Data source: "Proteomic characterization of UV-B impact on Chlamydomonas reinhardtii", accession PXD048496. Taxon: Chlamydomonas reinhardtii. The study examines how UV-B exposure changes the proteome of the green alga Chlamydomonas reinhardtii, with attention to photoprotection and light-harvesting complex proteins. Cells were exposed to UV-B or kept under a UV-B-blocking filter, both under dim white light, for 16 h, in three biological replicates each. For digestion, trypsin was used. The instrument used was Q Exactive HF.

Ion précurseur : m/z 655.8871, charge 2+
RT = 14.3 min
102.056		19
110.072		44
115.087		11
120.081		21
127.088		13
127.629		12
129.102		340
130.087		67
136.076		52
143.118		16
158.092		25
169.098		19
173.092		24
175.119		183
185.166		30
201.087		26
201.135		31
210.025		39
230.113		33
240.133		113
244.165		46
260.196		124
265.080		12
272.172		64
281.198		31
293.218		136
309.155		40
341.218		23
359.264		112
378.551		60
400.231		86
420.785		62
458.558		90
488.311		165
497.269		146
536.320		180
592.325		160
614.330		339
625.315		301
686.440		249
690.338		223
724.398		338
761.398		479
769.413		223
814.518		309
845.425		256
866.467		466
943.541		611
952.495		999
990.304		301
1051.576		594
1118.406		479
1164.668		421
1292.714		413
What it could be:
  [Gln->pyro-Glu]-QKKEQVVEVLK (99%)
Molecular formula: C59H103N15O18; Stretches of unproven order: Q1-K2
Assigned peaks:
- 102.056: immonium E
- 129.102: y1-H2O
- 130.087: y1-NH3
- 240.133: b2
- 260.196: y2
- 359.264: y3
- 488.311: y4
- 497.269: b4
- 536.320: y9++
- 686.440: y6
- 724.398: b6
- 943.541: y8
- 952.495: b8
- 1051.576: b9
- 1164.668: b10